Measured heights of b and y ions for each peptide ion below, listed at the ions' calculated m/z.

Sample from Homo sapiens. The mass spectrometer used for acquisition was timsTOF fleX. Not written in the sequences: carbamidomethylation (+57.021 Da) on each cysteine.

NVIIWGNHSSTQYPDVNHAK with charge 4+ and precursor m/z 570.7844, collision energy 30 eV
780.400 61 y7
799.371 87 y14^2+
799.392 23 b14^2+
827.882 45 y15^2+
920.922 100 y16^2+
943.463 46 y8
963.461 11 b17^2+
977.464 43 y17^2+
1071.522 39 y9
1172.569 44 y10

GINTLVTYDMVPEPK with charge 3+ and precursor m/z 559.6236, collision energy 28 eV
540.258 100 y9^2+
977.494 22 b9
978.460 67 y8
1079.508 22 y9

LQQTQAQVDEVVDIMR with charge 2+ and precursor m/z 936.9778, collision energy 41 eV
798.410 100 b7
861.450 58 y7
976.477 65 y8
1075.545 84 y9
1203.604 44 y10
1240.617 100 b11

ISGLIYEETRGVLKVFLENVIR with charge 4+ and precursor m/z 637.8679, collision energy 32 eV
890.509 100 y7
951.544 90 y16^2+
989.578 65 y8
1033.076 97 y17^2+
1081.596 52 b19^2+
1089.618 79 y18^2+

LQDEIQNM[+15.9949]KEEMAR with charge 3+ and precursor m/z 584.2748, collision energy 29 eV
841.405 50 b7
910.412 35 y7
988.440 63 b8
1024.455 15 y8
1152.514 100 y9

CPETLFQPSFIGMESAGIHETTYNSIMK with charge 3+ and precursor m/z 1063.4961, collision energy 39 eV
488.181 100 b4
601.265 86 b5
876.392 86 b7
1060.477 20 b9
1065.006 20 y19^2+
1086.514 55 y9

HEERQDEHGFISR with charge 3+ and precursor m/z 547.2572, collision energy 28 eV
531.223 100 b8^2+
845.426 18 y7
924.381 62 b7
960.453 77 y8
1061.439 34 b8
1088.512 21 y9

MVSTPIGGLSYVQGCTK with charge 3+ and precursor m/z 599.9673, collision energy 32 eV
465.213 72 y4
585.285 35 y11^2+
690.353 15 y13^2+
692.340 46 y6
743.376 34 b8
855.403 73 y7
856.460 41 b9
942.435 100 y8
943.492 70 b10
1055.519 31 y9
1106.555 41 b11
1112.541 28 y10
1169.562 89 y11

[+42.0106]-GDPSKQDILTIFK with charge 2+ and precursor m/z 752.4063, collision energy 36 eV
655.305 37 b6
883.416 14 b8
977.567 18 y8
996.500 82 b9
1097.547 100 b10
1105.662 20 y9

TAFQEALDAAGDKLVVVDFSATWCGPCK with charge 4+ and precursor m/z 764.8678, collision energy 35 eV
621.248 13 y5
648.299 25 b6
807.328 26 y6
815.428 32 b16^2+
864.962 39 b17^2+
876.410 28 b8
908.375 33 y7
922.475 60 b18^2+
947.447 36 b9
979.412 100 y8
991.479 34 y17^2+
996.010 42 b19^2+
1018.484 15 b10
1019.990 23 y18^2+
1066.444 20 y9
1075.505 43 b11
1125.568 66 b22^2+

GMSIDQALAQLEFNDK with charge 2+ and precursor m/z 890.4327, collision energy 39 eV
816.392 50 b8
887.429 88 b9
893.436 45 y7
964.473 80 y8
1015.488 93 b10
1077.557 100 y9
1128.572 88 b11
1148.595 86 y10
1504.764 36 y13

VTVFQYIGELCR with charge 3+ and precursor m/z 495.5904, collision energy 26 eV
634.298 62 y5
851.466 100 b7
910.445 67 y7
1038.504 69 y8
1185.572 65 y9

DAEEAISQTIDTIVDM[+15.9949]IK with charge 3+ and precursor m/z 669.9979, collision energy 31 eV
629.278 78 b6
835.459 29 y7
945.416 48 b9
950.486 100 y8
1063.570 33 y9